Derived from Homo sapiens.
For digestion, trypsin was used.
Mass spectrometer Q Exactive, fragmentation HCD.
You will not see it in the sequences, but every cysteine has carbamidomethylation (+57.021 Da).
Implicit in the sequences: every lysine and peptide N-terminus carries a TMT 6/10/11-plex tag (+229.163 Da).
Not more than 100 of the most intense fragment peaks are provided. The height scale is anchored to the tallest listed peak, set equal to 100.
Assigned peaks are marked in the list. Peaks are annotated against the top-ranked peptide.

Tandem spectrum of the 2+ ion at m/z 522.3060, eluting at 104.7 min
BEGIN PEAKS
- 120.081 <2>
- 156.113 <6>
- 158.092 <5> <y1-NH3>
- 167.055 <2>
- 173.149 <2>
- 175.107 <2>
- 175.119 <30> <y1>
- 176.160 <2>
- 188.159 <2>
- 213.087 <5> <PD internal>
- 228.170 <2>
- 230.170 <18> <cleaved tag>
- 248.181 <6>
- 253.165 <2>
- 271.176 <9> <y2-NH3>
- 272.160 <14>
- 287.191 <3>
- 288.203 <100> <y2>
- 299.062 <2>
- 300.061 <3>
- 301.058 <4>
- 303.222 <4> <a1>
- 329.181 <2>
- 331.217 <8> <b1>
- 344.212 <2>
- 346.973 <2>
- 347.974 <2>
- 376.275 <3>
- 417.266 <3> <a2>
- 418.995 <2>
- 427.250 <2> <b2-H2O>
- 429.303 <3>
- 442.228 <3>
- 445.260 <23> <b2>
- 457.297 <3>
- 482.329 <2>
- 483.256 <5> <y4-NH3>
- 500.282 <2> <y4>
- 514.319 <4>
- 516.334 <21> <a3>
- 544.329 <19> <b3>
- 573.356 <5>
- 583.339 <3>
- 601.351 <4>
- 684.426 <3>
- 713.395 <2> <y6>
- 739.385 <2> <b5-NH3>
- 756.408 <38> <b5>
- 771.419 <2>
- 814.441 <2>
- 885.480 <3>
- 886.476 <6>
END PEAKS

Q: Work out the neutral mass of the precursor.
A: 1042.597 Da [(m/z − 1.00728) × 2].

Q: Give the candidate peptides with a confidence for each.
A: {"TNVPDIR": 0.95}

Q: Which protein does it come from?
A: AMP deaminase 2 (AMPD2, Q01433), residues 779 to 785.

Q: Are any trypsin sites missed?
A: No missed sites.